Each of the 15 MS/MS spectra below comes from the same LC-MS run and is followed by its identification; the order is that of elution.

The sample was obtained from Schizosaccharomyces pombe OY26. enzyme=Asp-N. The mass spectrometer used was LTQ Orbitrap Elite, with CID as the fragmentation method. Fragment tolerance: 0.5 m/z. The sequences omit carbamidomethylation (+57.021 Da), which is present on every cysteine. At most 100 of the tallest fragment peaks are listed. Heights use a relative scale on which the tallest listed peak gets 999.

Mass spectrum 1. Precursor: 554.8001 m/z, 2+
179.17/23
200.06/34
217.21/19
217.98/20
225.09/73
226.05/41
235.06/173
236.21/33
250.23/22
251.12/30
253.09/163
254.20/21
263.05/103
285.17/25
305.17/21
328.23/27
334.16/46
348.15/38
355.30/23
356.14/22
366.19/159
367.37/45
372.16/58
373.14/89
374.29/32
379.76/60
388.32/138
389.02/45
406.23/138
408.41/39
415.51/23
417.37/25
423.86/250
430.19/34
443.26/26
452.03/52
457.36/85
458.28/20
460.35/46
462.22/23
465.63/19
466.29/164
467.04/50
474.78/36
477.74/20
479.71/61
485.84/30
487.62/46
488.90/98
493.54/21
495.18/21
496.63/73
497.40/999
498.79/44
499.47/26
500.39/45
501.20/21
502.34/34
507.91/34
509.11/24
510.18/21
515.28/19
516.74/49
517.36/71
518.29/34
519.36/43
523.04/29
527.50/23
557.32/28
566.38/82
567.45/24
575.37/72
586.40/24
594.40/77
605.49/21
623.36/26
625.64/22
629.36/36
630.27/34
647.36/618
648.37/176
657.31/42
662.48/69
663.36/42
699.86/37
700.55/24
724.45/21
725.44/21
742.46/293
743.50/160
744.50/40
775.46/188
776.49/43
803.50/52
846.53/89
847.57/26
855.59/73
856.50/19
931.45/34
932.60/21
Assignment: DFAKLKRAC
Probability correct: 99%
Peaks accounted for:
235.06	a2
263.05	b2
334.16	b3
388.32	y6++ or y3-H2O
406.23	y3
423.86	y7++
462.22	b4
497.40	y8++
557.32	b5-H2O
575.37	b5
647.36	y5
648.37	y5 isotope
775.46	y6
776.49	y6 isotope
846.53	y7
847.57	y7 isotope

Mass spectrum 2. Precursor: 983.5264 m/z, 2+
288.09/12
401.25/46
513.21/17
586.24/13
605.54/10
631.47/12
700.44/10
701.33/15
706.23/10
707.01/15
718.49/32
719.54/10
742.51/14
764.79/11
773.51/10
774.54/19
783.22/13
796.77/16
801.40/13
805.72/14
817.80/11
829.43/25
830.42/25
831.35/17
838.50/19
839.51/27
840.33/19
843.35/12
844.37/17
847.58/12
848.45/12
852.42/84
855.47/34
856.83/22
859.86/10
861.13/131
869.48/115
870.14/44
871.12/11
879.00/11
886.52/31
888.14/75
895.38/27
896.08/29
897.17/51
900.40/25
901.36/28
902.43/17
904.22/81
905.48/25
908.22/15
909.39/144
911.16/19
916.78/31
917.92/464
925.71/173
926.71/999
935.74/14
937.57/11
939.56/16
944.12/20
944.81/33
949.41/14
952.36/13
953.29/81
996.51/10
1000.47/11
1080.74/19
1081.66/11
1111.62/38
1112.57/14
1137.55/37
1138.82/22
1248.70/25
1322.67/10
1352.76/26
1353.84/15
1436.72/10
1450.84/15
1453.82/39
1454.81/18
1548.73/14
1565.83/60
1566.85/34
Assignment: DQIRTSQGPKHTSEIRL
Probability correct: 99%
Peaks accounted for:
401.25	y3
718.49	y6
719.54	y6 isotope
829.43	b7
855.47	y7
869.48	b8-NH3
886.52	b8
917.92	b16++
1111.62	b10
1112.57	b10 isotope
1137.55	y10
1352.76	y12
1353.84	y12 isotope
1453.82	y13
1454.81	y13 isotope
1565.83	b14
1566.85	b14 isotope

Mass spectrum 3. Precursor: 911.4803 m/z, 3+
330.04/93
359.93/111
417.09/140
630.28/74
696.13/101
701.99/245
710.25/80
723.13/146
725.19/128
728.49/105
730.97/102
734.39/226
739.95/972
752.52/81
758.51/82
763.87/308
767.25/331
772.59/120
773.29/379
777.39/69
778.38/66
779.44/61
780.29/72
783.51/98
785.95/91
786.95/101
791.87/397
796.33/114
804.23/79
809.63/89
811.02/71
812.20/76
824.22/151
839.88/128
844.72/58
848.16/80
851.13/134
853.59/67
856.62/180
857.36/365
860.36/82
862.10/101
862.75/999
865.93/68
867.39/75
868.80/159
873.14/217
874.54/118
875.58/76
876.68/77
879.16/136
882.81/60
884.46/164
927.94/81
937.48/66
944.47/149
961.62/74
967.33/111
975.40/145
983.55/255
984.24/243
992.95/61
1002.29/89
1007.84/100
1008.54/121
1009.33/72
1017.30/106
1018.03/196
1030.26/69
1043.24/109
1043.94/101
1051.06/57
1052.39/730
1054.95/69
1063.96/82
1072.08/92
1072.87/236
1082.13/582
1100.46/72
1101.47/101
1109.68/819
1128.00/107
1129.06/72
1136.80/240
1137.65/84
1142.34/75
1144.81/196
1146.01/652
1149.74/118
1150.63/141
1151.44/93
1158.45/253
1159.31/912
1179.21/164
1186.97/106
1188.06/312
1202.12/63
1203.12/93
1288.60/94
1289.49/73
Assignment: TNNLKKTVYLIRHGQAQHNVGPDE
Probability correct: 99%
Peaks accounted for:
330.04	b3
417.09	y4
630.28	y6
723.13	b12++ or y13++
739.95	b19+++
767.25	y7
791.87	b13++ or b21+++
811.02	b14-H2O++
862.75	b23+++
967.33	y17++
983.55	b17++
1043.24	b18-H2O++
1052.39	b18++
1146.01	y20++
1202.12	y21++
1288.60	y12
1289.49	y12 isotope

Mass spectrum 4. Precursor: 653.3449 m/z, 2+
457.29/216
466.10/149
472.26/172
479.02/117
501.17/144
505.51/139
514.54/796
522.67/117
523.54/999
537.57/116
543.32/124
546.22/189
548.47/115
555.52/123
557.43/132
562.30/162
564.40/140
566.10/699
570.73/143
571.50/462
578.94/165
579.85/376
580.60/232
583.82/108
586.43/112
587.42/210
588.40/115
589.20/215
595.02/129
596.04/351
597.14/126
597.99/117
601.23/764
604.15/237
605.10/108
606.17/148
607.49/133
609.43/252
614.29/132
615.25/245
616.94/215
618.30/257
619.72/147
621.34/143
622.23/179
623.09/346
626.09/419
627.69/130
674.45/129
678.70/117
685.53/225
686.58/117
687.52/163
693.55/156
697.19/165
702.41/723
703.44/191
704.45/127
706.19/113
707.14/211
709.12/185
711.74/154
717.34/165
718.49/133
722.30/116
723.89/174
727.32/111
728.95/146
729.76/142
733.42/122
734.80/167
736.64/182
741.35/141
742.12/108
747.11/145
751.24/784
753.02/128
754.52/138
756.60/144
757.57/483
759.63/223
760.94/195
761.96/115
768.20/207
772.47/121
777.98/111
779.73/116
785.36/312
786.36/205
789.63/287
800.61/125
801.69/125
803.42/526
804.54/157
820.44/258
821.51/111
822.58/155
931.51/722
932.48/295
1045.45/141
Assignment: DVTRVMTKNIE
Probability correct: 99%
Peaks accounted for:
472.26	b4
579.85	b10++
596.04	y10++
702.41	b6
703.44	b6 isotope
785.36	b7-H2O
803.42	b7
804.54	b7 isotope
931.51	b8
932.48	b8 isotope

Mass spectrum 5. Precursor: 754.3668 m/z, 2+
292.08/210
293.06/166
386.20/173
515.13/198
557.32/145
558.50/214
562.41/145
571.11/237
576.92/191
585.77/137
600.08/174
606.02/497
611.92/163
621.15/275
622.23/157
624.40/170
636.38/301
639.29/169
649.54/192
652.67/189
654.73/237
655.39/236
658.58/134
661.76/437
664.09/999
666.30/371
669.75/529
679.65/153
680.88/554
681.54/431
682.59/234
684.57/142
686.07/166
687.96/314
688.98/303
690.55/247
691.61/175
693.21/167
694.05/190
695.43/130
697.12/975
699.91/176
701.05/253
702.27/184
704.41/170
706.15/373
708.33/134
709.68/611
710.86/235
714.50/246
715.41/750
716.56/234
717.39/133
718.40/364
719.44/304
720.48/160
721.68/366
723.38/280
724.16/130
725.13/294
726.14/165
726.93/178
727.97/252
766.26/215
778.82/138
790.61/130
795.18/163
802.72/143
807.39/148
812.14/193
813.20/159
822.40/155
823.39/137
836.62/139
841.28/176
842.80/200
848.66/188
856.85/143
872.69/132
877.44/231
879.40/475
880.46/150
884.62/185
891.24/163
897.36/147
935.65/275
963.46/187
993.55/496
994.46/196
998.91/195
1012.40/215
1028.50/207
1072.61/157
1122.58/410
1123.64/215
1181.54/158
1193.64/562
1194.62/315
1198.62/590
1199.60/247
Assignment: DAKAENGWRAVQY
Probability correct: 99%
Peaks accounted for:
386.20	b4
636.38	y5
664.09	b12++
697.12	y12++
822.40	y6
879.40	y7
880.46	y7 isotope
993.55	y8
994.46	y8 isotope
1028.50	b9
1122.58	y9
1123.64	y9 isotope
1193.64	y10
1194.62	y10 isotope
1198.62	b11
1199.60	b11 isotope

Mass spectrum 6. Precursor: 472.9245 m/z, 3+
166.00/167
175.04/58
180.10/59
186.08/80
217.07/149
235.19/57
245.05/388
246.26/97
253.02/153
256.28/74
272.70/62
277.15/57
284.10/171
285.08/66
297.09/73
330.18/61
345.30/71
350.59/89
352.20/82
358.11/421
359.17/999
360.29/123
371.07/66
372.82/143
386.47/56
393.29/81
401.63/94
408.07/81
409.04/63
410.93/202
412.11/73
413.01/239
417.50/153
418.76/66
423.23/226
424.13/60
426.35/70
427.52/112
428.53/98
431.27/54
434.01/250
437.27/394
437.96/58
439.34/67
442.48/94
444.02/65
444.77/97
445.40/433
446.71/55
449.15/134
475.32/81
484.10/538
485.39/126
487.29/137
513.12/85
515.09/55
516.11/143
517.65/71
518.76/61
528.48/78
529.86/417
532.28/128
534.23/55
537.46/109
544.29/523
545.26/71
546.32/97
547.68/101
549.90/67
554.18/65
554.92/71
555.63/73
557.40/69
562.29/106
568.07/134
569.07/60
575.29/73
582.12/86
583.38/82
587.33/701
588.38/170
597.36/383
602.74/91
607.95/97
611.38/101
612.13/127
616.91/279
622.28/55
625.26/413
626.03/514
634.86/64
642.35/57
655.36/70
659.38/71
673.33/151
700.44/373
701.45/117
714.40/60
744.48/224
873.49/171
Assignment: DRVILFEGQPSR
Probability correct: 99%
Peaks accounted for:
175.04	y1
186.08	b3++
359.17	y3
360.29	y3 isotope
372.82	b6++
410.93	y7++
437.27	b7++
487.29	y4
529.86	b9++
544.29	y5
545.26	y5 isotope
597.36	b5
655.36	y6-H2O
673.33	y6
744.48	b6
873.49	b7

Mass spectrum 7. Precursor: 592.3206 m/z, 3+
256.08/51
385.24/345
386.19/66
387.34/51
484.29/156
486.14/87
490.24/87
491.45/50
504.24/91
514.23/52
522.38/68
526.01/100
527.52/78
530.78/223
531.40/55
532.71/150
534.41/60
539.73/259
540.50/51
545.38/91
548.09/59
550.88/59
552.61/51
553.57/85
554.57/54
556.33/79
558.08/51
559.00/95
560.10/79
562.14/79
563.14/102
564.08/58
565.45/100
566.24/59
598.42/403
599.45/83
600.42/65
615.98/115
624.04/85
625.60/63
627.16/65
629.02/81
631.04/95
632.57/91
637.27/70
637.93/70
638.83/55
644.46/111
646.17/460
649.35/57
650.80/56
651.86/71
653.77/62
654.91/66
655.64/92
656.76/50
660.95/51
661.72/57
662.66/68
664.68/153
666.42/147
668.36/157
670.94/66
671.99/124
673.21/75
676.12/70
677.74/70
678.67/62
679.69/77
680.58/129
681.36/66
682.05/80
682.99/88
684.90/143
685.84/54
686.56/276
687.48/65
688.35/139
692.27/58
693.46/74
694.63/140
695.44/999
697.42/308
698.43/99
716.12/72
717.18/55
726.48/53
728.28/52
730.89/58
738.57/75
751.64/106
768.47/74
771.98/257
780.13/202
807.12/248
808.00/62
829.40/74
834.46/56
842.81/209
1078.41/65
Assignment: DTGIGTGKNYAVNVPLR
Probability correct: 99%
Peaks accounted for:
385.24	y3
386.19	y3 isotope
484.29	y4
504.24	b10++
530.78	b11-H2O++
539.73	b11++
545.38	b6
598.42	y5
599.45	y5 isotope
615.98	y11++
646.17	b13++
666.42	y12++
697.42	y6
698.43	y6 isotope
751.64	y14++
768.47	y7
780.13	y15++
1078.41	b11

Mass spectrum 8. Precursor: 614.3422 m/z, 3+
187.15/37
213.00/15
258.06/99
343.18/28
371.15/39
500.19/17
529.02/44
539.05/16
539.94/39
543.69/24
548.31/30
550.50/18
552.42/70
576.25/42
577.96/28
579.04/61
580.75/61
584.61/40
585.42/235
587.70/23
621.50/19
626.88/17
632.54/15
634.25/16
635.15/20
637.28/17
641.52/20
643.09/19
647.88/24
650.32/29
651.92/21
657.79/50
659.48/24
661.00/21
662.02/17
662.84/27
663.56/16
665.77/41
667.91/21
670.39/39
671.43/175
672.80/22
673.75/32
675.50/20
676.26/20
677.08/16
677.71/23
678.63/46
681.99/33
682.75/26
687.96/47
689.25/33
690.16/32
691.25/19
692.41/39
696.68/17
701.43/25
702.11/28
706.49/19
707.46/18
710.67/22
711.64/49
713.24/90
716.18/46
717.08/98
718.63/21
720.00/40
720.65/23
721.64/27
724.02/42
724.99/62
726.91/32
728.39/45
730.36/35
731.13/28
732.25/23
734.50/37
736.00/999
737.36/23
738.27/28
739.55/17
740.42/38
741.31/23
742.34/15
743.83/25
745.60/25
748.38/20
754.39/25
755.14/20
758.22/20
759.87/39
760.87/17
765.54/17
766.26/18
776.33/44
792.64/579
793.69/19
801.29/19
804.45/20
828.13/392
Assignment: DAAIENAALIGITVRKDA
Probability correct: 90%
Peaks accounted for:
258.06	b3
371.15	b4
671.43	y13++ or y6-H2O
736.00	y14++
792.64	y15++
828.13	y16++

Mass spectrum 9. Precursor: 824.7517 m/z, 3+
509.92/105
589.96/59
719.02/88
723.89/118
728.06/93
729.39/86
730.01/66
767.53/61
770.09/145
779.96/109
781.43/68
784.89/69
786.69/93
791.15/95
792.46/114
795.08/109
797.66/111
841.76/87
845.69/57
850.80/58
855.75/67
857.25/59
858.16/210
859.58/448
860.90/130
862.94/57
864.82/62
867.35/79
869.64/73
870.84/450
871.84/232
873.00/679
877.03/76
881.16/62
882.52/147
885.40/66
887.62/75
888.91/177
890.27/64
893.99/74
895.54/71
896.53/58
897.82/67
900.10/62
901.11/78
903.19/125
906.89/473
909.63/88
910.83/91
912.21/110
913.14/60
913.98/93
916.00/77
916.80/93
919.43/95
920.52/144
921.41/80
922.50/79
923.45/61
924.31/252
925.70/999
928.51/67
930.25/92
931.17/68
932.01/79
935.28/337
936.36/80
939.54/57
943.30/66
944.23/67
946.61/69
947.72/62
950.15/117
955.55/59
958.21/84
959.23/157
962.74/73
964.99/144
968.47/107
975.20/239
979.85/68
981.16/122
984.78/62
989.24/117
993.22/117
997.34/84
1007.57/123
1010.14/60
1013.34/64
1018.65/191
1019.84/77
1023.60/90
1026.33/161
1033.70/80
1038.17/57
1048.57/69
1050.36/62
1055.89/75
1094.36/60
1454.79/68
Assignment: DPTLEGPRWTVSDPPTYAKQTI
Probability correct: 90%
Peaks accounted for:
509.92	y9++
719.02	b13-H2O++
728.06	b13++
786.69	y21+++
873.00	y15-H2O++
959.23	y17++
1018.65	y9
1019.84	y9 isotope
1023.60	y18++
1454.79	b13

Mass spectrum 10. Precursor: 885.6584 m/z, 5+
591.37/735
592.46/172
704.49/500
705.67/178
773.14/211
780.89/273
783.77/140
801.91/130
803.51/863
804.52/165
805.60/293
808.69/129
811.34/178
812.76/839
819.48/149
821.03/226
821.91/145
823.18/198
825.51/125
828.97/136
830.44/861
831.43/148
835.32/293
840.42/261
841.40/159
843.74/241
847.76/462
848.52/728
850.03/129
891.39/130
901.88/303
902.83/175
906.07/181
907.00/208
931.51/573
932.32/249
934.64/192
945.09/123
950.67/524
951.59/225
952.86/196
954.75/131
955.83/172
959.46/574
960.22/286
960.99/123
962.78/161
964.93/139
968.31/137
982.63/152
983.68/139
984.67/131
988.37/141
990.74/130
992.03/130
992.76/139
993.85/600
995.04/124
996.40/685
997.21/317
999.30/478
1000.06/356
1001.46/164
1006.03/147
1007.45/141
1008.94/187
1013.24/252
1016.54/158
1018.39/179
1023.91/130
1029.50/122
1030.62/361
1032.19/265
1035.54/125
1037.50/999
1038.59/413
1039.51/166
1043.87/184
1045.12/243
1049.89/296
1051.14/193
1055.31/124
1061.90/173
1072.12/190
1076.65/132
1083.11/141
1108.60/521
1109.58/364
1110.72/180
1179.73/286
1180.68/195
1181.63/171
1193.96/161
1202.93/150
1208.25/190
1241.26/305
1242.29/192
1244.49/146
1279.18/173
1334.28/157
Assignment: DLSKPLRKWSPEEENKLCKYYNSEIHAASFVLPTFAR
Probability correct: 90%
Peaks accounted for:
591.37	y5
592.46	y5 isotope
704.49	y6
705.67	y6 isotope
803.51	y7
804.52	y7 isotope
848.52	b14++
950.67	y8
951.59	y8 isotope
999.30	b24+++
1037.50	y9
1038.59	y9 isotope
1108.60	y10
1109.58	y10 isotope
1179.73	y11
1180.68	y11 isotope
1241.26	b31+++

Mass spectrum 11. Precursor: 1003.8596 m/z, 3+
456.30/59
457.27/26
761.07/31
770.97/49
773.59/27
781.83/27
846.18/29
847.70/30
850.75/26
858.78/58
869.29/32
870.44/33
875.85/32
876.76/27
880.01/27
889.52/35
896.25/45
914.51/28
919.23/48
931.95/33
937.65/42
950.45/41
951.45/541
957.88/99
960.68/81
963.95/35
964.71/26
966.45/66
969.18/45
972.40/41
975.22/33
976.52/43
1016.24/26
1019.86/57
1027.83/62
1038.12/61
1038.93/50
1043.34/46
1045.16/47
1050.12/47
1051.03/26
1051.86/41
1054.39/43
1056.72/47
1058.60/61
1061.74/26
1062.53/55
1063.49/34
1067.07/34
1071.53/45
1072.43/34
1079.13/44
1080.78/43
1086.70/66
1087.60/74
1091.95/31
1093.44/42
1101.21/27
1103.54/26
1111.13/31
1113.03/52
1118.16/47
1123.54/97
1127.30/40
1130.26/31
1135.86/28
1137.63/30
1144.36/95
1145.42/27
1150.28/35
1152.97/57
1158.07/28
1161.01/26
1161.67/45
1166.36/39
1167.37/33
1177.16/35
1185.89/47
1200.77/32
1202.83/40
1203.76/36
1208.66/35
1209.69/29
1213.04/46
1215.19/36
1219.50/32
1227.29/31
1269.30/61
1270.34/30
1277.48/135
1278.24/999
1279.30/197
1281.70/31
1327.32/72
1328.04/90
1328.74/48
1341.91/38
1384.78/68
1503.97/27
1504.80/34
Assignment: DKIVPGLYAAGEAACVSVHGGNRLGANSLL
Probability correct: 90%
Peaks accounted for:
957.88	y9 or b9
1144.36	y23++

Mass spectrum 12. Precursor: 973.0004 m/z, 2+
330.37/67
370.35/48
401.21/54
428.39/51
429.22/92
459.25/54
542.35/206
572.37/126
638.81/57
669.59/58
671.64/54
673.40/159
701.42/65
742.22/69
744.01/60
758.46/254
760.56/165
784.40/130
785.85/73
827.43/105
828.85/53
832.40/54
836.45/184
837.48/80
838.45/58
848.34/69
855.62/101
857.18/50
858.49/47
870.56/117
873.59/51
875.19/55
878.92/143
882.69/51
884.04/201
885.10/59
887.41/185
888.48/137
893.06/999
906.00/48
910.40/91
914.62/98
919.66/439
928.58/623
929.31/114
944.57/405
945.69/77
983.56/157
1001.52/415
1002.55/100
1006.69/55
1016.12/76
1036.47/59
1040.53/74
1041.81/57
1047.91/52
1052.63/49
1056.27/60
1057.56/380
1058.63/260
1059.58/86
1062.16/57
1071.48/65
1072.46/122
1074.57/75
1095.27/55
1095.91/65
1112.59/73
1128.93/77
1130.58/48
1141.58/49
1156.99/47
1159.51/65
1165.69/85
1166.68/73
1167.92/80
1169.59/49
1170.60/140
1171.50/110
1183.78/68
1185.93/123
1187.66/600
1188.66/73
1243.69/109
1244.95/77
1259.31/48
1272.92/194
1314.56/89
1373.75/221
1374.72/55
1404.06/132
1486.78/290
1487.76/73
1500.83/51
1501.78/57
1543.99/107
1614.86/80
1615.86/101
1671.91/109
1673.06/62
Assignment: DVDVIMSKLGEGELGQLAA
Probability correct: 99%
Peaks accounted for:
401.21	a4
429.22	b4
459.25	y5
542.35	b5
572.37	y6
673.40	b6
701.42	y7
758.46	y8
760.56	b7
836.45	b16++
870.56	b8-H2O or y9-NH3
887.41	y9
888.48	b8
893.06	b17++
919.66	b18-H2O++
928.58	b18++
944.57	y10
945.69	y10 isotope
983.56	b9-H2O
1001.52	b9
1002.55	b9 isotope
1057.56	y11
1058.63	b10
1059.58	b10 isotope
1169.59	b11-H2O
1170.60	b11-NH3
1171.50	b11-NH3 isotope
1187.66	b11
1188.66	b11 isotope
1373.75	b13
1374.72	b13 isotope
1486.78	b14
1487.76	b14 isotope
1615.86	y16
1671.91	b16
1673.06	b16 isotope

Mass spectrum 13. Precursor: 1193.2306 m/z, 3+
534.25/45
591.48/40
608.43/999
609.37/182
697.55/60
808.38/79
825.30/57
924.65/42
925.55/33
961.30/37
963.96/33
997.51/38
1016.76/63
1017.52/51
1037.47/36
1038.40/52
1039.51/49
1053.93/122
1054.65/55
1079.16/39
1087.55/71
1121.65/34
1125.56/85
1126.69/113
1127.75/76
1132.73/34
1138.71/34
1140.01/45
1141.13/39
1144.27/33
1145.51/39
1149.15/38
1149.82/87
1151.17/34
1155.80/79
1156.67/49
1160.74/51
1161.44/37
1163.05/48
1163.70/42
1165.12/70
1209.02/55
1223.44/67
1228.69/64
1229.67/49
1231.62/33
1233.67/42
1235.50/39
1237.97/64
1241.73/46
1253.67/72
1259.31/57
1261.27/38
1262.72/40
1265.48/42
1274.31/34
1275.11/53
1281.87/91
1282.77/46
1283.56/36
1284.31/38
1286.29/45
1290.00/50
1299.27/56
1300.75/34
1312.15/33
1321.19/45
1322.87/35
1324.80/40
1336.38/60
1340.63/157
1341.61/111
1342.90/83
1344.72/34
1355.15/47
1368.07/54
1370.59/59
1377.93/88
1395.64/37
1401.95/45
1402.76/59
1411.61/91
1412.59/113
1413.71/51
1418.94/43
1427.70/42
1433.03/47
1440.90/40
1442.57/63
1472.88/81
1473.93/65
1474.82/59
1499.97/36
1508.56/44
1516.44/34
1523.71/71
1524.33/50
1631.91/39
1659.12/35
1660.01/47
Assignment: DTNFALKLLSQGLAWCQGYASQSNVQYSQYH
Probability correct: 99%
Peaks accounted for:
534.25	y4
808.38	y6-NH3
1053.93	y17++
1125.56	y9
1145.51	y19++
1253.67	y10
1281.87	y22++
1340.63	y11
1341.61	y11 isotope
1411.61	y12
1472.88	b14
1473.93	b14 isotope

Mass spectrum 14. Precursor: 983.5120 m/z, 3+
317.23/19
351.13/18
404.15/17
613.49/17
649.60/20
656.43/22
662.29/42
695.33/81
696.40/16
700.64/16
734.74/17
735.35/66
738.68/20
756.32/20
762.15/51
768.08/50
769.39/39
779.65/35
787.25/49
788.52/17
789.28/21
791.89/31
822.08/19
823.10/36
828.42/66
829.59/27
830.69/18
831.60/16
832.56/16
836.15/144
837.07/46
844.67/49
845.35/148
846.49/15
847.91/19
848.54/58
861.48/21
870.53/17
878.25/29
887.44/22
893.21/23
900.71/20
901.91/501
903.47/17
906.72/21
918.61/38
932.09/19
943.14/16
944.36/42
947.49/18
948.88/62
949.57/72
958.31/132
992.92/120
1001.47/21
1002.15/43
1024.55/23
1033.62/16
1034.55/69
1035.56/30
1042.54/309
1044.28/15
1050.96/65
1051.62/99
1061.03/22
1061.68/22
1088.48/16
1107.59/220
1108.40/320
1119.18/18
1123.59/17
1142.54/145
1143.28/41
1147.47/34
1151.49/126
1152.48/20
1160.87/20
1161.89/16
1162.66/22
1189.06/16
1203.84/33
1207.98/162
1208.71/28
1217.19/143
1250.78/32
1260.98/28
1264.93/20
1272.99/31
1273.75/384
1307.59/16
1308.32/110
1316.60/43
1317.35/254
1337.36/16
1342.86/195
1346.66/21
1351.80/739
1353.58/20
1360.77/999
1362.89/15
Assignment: DAGERWLPVHSPETILISVISMLSSPN
Probability correct: 99%
Peaks accounted for:
735.35	y7
828.42	b7
829.59	b7 isotope
836.15	b15-H2O++
845.35	b15++
848.54	y8
901.91	b16++
958.31	b17++
992.92	b18-H2O++ or b18-NH3++
1024.55	b9
1034.55	y10
1035.56	y10 isotope
1042.54	b19-H2O++ or b19-NH3++
1061.03	y20++
1107.59	b20++
1142.54	b21-H2O++ or b21-NH3++
1151.49	b21++

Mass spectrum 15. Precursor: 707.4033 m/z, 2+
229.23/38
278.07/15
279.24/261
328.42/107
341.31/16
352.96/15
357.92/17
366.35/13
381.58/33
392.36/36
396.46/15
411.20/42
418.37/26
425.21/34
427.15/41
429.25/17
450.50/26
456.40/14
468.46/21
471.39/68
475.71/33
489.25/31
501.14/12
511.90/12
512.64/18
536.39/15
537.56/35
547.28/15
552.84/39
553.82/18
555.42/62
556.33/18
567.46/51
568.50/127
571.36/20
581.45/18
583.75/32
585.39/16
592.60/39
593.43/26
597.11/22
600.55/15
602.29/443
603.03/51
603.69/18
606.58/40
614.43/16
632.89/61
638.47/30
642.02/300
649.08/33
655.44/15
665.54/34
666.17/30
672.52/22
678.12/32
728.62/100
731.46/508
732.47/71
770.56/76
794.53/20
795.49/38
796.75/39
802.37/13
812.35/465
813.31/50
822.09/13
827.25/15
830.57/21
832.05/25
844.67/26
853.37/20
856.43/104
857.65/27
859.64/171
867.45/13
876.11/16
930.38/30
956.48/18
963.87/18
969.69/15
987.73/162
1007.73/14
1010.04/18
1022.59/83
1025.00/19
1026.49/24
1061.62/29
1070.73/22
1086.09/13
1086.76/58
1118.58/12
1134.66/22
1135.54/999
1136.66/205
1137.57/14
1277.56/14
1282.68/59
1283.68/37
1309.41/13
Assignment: DLVVQGAEPLIFL
Probability correct: 99%
Peaks accounted for:
229.23	b2
279.24	y2
328.42	b3
392.36	y3
555.42	b5
556.33	b5 isotope
602.29	y5
665.54	b7-H2O
731.46	y6
732.47	y6 isotope
794.53	b8-H2O
795.49	b8-NH3
812.35	b8
813.31	b8 isotope
859.64	y8
987.73	y9
1022.59	b10
1086.76	y10
1135.54	b11
1136.66	b11 isotope
1282.68	b12
1283.68	b12 isotope